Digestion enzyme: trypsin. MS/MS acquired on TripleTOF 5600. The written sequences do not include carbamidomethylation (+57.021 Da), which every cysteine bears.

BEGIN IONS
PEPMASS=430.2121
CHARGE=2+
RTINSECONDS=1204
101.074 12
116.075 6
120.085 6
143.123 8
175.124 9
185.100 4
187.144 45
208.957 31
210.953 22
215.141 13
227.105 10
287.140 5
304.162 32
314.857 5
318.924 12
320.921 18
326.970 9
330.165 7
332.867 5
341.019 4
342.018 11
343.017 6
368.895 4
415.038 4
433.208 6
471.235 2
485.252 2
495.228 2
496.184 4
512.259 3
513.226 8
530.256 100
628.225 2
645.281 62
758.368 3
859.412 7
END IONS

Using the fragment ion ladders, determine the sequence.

The 2+ precursor at m/z 430.2121 corresponds to a neutral mass of 858.410 Da.

From a start of water plus a proton (19.018), the y ions read from the C-terminal end:
y2 304.162: +285.144 = a gap that fits E + R, or V + W (order open)
y3 433.208: +129.046 = E
y4 530.256: +97.048 = P
y5 645.281: +115.025 = D
y6 758.368: +113.087 = L/I
From the last y ion up to MH+: 101.05 = T

b ions in order from the N-terminus, measured from a proton (1.007):
b2 215.141: +214.134 = a gap that fits L/I + T (order open)
b3 330.165: +115.024 = D

From these steps alone: TLDPE<285.144>. L is written for L/I.

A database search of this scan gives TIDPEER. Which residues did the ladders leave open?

285.144: ER, 285.144 by calculation
Whole peptide: calculated 858.408 Da, measured 858.410.

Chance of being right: 99%
Fragment ions:
- a2, 187.144
- b2, 215.141
- PE internal, 227.105
- y2-NH3, 287.140
- y2, 304.162
- b3, 330.165
- y3, 433.208
- y4-NH3, 513.226
- y4, 530.256
- y5, 645.281
- y6, 758.368
- precursor, 859.412